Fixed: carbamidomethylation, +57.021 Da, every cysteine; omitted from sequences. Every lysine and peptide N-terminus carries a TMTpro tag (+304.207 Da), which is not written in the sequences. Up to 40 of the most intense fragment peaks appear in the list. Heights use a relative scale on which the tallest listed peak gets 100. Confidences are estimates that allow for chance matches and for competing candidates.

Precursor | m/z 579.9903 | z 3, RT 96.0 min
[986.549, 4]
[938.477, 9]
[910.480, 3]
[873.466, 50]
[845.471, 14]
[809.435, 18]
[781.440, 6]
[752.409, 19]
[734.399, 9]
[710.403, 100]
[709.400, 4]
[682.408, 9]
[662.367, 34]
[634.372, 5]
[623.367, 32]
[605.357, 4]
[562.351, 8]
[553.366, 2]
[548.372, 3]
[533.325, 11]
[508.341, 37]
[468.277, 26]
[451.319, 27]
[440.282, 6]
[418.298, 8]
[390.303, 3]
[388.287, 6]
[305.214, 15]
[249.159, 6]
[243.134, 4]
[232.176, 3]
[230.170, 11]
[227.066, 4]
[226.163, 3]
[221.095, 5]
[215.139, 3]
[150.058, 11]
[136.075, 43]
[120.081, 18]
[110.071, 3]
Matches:
#1 YLEYLEDGK, 0.99
Mods: only the fixed ones
Chemical formula: C68[13C]14H126N12[15N]4O24
Calculated mass: 1736.9482 Da
Precursor mass error: +0.5 ppm
Matched intensity: 70%
Cleavages seen: 7 of 8
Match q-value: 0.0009
Source protein: WD repeat-containing protein 26 (Wdr26, Q8C6G8)
Residues: 200-208
Species: Mus musculus
Marked peaks: y1+ (451.319), y1++ (226.163), y2+ (508.341), y3+ (623.367), y4+ (752.409), b1+ (468.277), b3+ (710.403), b4+ (873.466), b5+ (986.549), y3-H2O+ (605.357), y4-H2O+ (734.399), a1+ (440.282), a2+ (553.366), a3+ (682.408), a4+ (845.471), int LE-CO (215.139), int LE (243.134), immonium Y (136.075), whole tag (305.214)

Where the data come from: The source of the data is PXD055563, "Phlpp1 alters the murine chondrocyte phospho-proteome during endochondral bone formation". The material is from Mus musculus. Sample conditions: material: chondrocytes; extract: total protein (unenriched); fraction: 01. Cleavage enzyme: trypsin. Analysis was carried out on Orbitrap Fusion Lumos.